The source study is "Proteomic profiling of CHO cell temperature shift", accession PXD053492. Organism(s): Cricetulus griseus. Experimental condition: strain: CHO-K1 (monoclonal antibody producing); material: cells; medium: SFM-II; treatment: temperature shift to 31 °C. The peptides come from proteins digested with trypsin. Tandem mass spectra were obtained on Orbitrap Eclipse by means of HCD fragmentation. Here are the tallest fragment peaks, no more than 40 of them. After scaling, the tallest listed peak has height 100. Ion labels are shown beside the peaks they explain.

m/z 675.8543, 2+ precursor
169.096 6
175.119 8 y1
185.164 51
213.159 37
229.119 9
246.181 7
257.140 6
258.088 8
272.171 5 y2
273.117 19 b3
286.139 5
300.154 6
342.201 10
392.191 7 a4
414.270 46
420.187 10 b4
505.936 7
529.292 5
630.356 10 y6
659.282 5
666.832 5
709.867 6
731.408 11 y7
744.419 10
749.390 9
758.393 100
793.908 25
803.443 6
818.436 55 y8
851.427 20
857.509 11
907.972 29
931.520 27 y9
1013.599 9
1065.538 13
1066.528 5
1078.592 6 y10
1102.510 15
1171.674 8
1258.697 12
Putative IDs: {"TGNFISTSASLPR": "99%"}
PTMs: none | Molecular formula: C58H95N17O20 | Bonds covered: 7 of 12 | Residues the ladder does not order: T1-N3, S8-L11
Likely also present: VLLDAPC[Carbamidomethyl]SGTGVISKDPAVK, charge 3, m/z 676.36; its peaks: b2 213.159, y2 246.181, y4 414.270, y7 744.419, y8 857.509, y10 1013.599, y12 1171.674, y13 1258.697